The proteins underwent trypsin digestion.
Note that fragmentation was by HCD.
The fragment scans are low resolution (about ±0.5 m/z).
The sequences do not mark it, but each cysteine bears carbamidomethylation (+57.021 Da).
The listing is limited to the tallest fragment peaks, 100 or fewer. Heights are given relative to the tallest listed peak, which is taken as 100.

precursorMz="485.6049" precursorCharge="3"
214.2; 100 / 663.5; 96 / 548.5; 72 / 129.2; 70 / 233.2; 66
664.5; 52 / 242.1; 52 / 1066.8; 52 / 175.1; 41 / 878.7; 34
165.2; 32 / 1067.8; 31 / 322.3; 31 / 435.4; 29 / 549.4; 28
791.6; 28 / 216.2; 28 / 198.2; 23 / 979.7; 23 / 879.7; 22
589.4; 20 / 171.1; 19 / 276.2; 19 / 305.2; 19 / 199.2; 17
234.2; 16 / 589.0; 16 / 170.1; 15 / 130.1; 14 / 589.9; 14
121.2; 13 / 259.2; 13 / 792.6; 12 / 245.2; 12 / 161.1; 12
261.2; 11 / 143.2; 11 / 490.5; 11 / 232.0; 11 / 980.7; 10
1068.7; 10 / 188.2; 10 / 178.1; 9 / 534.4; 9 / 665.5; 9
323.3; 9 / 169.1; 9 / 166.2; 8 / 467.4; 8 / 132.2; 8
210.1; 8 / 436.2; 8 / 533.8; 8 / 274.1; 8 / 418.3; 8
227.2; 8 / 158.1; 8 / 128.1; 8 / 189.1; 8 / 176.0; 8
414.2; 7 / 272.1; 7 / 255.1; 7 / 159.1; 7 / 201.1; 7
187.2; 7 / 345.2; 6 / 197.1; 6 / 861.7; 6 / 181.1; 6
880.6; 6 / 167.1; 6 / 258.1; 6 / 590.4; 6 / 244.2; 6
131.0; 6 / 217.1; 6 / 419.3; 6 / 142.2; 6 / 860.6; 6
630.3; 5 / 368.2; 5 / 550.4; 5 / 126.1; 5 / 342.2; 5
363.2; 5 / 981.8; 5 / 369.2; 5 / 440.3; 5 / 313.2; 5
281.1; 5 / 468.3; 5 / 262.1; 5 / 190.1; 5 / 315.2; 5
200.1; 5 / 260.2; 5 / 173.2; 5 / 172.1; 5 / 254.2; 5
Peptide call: LFQSTSKDLLFR [confident]
Calculated mass: 1453.7929 Da; Mass error: -0.0 ppm; Matched intensity: 42%; Bonds covered: 10 of 11; Precursor neutral mass: 1453.793 Da; Stretches of unproven order: L1-F2
Assignments:
ion	m/z
y1+	175.1
y2+	322.3
y3+	435.4
y4+	548.5
y5+	663.5
y6+	791.6
y7+	878.7
y8+	979.7
y8++	490.5
y9+	1066.8
y9++	533.8
b2+	261.2
y2-NH3+	305.2
y3-NH3+	418.3
y7-H2O+	860.6
y10-H2O++	589.0
a2+	233.2
y5+ 13C	664.5
y7+ 13C	879.7
y8+ 13C	980.7
y9+ 13C	1067.8